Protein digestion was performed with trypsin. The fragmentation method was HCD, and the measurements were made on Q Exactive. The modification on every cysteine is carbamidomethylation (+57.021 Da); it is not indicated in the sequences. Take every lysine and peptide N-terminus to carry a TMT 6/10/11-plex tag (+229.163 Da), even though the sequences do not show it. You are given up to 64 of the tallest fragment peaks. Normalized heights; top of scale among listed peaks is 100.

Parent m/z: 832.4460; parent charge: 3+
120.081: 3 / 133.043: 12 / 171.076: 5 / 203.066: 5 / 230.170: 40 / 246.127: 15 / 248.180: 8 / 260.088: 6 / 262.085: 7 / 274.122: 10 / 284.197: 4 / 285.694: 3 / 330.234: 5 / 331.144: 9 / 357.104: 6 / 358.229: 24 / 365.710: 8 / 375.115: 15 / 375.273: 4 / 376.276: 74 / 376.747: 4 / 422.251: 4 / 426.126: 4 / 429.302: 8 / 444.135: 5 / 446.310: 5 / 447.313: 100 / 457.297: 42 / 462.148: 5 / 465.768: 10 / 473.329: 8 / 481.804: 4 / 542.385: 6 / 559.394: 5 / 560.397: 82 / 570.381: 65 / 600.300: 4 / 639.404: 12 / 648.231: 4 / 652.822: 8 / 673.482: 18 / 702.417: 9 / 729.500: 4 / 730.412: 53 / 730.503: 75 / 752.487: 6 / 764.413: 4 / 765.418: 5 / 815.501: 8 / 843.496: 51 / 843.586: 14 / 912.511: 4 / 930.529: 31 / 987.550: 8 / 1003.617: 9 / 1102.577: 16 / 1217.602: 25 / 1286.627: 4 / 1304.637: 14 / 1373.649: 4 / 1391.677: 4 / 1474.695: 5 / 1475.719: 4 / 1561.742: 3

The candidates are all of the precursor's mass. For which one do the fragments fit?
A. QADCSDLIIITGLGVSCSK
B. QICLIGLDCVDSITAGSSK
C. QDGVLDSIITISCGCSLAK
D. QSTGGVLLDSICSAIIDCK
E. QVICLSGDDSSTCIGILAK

It's E: QVICLSGDDSSTCIGILAK.

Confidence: secure, 99%
Peak annotations:
  133.04 C(cam) immonium
  203.07 internal DS
  230.17 whole tag
  246.13 internal IC-28
  260.09 internal SGD
  262.09 internal TC
  274.12 internal IC
  284.20 internal IGI
  330.23 a1
  331.14 internal CIG
  358.23 b1
  375.12 internal SGDD
  376.28 y1
  429.30 a2
  447.31 y2
  457.30 b2
  542.39 a3
  560.40 y3
  570.38 b3
  673.48 y4
  702.42 a4
  730.41 b4
  730.50 y5
  815.50 a5
  843.50 b5
  843.59 y6
  912.51 b6-18
  930.53 b6
  987.55 b7
  1003.62 y7
  1102.58 b8
  1217.60 b9
  1286.63 b10-18
  1304.64 b10
  1373.65 b11-18
  1391.68 b11
  1474.70 b12-18